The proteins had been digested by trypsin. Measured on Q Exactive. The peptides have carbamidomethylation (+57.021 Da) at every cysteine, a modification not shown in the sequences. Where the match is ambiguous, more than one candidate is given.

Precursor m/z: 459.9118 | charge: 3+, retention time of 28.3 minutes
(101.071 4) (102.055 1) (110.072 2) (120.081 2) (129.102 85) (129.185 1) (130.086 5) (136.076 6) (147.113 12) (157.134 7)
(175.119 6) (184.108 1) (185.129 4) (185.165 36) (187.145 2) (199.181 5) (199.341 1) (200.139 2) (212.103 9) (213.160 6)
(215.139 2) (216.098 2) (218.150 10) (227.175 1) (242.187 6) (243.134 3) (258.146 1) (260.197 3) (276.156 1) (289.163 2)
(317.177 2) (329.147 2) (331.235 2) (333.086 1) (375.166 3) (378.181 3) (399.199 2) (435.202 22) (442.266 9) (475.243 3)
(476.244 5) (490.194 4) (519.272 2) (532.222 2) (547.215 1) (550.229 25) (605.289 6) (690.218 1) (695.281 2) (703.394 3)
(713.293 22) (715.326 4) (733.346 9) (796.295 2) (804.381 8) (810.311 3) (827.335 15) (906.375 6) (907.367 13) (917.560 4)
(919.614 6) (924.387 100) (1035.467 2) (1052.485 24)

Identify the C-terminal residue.
Lysine, written K.

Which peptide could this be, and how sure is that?
VIIKPNYDGCAK (99%)

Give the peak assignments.
129.102 -> y1-H2O, 130.086 -> y1-NH3, 136.076 -> immonium Y, 147.113 -> y1, 184.108 -> int(PN-CO), 185.165 -> a2, 199.181 -> int(II-CO), 200.139 -> y2-H2O, 212.103 -> int(PN), 213.160 -> b2, 218.150 -> y2, 227.175 -> int(II), 242.187 -> int(IK), 333.086 -> int(DGC), 375.166 -> int(PNY), 378.181 -> y3, 435.202 -> y4, 490.194 -> int(PNYD), 532.222 -> y5-H2O, 547.215 -> int(PNYDG), 550.229 -> y5, 695.281 -> y6-H2O, 713.293 -> y6, 810.311 -> y7-NH3, 827.335 -> y7, 906.375 -> y8-H2O, 907.367 -> y8-NH3, 924.387 -> y8, 1035.467 -> y9-NH3, 1052.485 -> y9

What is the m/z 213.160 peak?
m/z: 213.160 | Ion: b2 | Description: the first 2 residues (VI), charge 1+

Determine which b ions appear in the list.
b2.